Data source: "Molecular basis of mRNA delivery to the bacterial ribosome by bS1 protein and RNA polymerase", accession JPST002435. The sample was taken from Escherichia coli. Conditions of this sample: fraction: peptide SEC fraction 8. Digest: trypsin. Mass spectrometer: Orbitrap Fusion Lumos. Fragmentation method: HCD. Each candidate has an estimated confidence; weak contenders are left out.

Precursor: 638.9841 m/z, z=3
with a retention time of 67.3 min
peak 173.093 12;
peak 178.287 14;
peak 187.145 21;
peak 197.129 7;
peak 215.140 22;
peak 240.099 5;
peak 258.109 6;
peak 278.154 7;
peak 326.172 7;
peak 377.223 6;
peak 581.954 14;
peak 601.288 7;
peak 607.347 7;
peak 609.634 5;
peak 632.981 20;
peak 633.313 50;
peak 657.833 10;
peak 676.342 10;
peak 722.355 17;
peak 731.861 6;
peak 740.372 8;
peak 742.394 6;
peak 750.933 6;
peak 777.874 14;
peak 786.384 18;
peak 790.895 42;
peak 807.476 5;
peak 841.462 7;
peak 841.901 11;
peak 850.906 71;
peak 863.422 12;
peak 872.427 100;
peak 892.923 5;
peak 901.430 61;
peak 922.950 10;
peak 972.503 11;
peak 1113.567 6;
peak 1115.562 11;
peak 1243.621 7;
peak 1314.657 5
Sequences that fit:
1. ITEQEAQE[+14.0157]MVDHLVMK, probability 90%
PTMs: methylation on E8 | Formula: C81H135N21O28S2 | Monoisotopic mass: 1913.9227 Da | Share of listed intensity explained: 62% | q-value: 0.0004 | Protein match: Formate acetyltransferase 1 (pflB, P09373) | Location: 297-312 | Organism: Escherichia coli | Precursor neutral mass: 1913.930 Da | Stretches of unproven order: D11-L13, M15-K16
Ion assignments: a2 = 187.145 | b2-H2O = 197.129 | b2 = 215.140 | int(EQ-H2O) = 240.099 | int(EQ) = 258.109 | y2 = 278.154 | b3-H2O = 326.172 | y3 = 377.223 | b5 = 601.288 | prec-H2O^3 = 632.981 | prec-NH3^3 = 633.313 | y11^2 = 657.833 | y12^2 = 722.355 | y6 = 742.394 | y13-NH3^2 = 777.874 | y13^2 = 786.384 | y7 = 841.462 | y14-H2O^2 = 841.901 | y14^2 = 850.906 | y15-NH3^2 = 892.923 | y15^2 = 901.430 | y8 = 972.503 | y9 = 1115.562 | y10 = 1243.621 | y11 = 1314.657